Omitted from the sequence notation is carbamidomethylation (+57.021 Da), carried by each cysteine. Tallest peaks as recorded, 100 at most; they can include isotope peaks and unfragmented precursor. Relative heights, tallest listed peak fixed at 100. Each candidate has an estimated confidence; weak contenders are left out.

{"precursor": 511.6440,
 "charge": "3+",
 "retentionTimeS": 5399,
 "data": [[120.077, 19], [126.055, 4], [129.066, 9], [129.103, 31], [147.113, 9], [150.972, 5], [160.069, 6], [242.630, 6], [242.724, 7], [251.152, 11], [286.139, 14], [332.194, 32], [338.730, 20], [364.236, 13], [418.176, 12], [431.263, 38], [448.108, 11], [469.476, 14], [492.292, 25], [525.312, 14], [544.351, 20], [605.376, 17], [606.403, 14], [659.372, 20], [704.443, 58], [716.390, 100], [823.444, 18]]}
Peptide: AGILHIVIGDLVNAK (confidence 99%)
PTMs: none
Molecular formula: C70H121N19O19
Calculated monoisotopic mass: 1531.9086 Da
Mass error: +1.0 ppm
Share of listed intensity explained: 73%
Bonds covered: 10 of 14
Protein's organism: Plasmodium falciparum
Residues whose order the peaks leave open: A1-G2, I3-H5, N13-A14
Peak annotations: 129.066 [b2] | 129.103 [y1-H2O] | 147.113 [y1] | 251.152 [int. LH] | 286.139 [int. IGD] | 332.194 [y3] | 364.236 [int. ILH] | 431.263 [y4] | 492.292 [b5] | 544.351 [y5] | 605.376 [b6] | 659.372 [y6] | 704.443 [b7] | 716.390 [y7]

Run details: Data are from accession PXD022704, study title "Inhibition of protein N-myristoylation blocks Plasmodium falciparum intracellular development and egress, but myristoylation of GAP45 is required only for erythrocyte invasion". Origin (species): Plasmodium falciparum 3D7. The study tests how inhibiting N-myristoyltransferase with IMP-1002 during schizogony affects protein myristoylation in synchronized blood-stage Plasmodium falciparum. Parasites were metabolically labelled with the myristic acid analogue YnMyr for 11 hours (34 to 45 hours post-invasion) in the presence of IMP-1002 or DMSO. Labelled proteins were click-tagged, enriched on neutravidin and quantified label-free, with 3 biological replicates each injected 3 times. Conditions of this sample: strain: 3D7; material: schizont-stage parasites (saponin-lysed infected erythrocytes); treatment: vehicle (DMSO); time: 11 hours labelling, 34 to 45 hours post-invasion; medium: RPMI 1640 with Albumax II; extract: YnMyr-labelled proteins, neutravidin enriched. Digestion protease: trypsin. Spectra from Q Exactive.